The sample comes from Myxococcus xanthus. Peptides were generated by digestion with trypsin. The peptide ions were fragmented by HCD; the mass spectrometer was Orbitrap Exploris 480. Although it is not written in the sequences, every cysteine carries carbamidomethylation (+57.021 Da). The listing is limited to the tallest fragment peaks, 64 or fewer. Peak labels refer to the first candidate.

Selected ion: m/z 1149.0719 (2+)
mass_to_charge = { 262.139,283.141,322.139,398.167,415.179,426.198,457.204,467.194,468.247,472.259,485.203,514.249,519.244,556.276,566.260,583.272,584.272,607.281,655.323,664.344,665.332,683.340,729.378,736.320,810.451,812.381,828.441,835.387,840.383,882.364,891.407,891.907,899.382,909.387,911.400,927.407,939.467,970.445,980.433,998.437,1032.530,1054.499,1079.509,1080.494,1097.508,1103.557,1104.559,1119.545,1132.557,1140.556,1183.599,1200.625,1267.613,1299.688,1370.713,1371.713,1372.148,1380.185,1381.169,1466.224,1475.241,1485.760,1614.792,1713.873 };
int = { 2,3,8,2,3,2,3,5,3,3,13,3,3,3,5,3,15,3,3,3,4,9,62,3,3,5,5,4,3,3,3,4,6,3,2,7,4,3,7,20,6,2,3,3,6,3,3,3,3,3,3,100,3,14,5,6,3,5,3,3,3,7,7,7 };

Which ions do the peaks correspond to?
m/z 262.139: y2
m/z 322.139: b3
m/z 415.179: internal VEDA
m/z 457.204: a4
m/z 467.194: b4-H2O
m/z 468.247: internal PLQE
m/z 485.203: b4
m/z 519.244: y4
m/z 556.276: a5
m/z 566.260: b5-H2O
m/z 583.272: internal PLQED
m/z 584.272: b5
m/z 665.332: b6-H2O
m/z 683.340: b6
m/z 729.378: y6
m/z 812.381: b7
m/z 828.441: y7
m/z 909.387: b8-H2O
m/z 927.407: b8
m/z 970.445: a9
m/z 980.433: b9-H2O
m/z 998.437: b9
m/z 1032.530: y9
m/z 1079.509: b10-H2O
m/z 1097.508: b10
m/z 1103.557: y10
m/z 1104.559: y10 13C
m/z 1140.556: parent-NH3^2
m/z 1183.599: y11-NH3
m/z 1200.625: y11
m/z 1299.688: y12
m/z 1370.713: y13
m/z 1371.713: y13 13C
m/z 1485.760: y14
m/z 1614.792: y15
m/z 1713.873: y16

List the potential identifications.
* SAYYVVEDAVPAGFVPLQEDK - 0.99

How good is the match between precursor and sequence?
The m/z should be 1149.0704 in theory, so the error is +1.3 ppm.

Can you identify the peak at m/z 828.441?
The peak at m/z 828.441 comes from y7, that is, the last 7 residues (VPLQEDK), charge 1+.

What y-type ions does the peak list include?
y2, y4, y6, y7, y9, y10, y11, y12, y13, y14, y15 and y16.

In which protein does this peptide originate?
Alpha-2-macroglobulin (HNV28_31055, A0A7Y4IQ43), residues 1461 to 1481; it is shared, with other genes numbering 1.